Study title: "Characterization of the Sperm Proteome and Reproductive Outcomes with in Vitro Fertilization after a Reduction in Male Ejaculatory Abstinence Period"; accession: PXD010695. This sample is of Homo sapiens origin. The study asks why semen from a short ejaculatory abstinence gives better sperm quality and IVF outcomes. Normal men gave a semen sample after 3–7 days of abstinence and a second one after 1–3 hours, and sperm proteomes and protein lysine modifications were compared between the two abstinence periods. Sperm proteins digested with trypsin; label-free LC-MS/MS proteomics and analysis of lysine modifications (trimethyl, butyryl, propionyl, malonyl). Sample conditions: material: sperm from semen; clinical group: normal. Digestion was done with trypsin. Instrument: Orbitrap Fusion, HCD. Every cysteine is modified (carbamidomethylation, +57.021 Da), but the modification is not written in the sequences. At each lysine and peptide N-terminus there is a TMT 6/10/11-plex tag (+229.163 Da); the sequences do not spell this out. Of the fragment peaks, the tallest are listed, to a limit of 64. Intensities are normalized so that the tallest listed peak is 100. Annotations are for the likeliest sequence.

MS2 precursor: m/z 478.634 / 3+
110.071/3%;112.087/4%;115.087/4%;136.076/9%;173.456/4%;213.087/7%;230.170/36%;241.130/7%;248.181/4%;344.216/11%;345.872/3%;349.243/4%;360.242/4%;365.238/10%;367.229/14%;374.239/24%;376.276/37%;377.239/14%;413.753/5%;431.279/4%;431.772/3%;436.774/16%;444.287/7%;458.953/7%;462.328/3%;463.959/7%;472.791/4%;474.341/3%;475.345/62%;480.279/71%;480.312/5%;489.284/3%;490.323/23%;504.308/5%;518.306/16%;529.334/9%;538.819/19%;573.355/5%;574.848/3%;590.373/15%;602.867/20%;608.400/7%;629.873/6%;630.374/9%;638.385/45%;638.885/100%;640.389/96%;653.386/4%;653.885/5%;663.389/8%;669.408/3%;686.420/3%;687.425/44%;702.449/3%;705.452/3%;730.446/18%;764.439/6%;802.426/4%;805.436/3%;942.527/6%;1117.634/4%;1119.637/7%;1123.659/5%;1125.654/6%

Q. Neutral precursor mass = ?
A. Computed: 1432.880 Da. Method: (m/z − 1.00728) × 3.

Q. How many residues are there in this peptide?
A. 8 amino acid residues.

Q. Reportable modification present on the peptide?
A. No.

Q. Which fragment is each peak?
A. 376.28 y1 | 475.35 y2 | 590.37 y3 | 687.43 y4 | 344.22 y4(2+) | 472.79 y6(2+) | 529.33 y7(2+) | 377.24 b1 | 490.32 b2 | 374.24 b4(2+) | 480.28 b6(2+) | 669.41 y4-H2O | 573.36 b3-H2O | 730.45 b4-NH3 | 365.24 b4-H2O(2+) | 942.53 b6-NH3 | 349.24 a1 | 462.33 a2 | 213.09 internal PD | 112.09 immonium R-NH3 | 230.17 intact tag

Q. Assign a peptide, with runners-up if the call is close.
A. FITRPDVK
Match probability: 99%

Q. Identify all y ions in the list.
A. y1, y2, y3, y4, y6 and y7.

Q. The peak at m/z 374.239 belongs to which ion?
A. Identity of m/z 374.239: b4(2+) - the first 4 residues (FITR), charge 2+.

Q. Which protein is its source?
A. Tubulin-specific chaperone D (TBCD, Q9BTW9), residues 214 to 221.

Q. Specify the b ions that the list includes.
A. b1, b2, b4 and b6.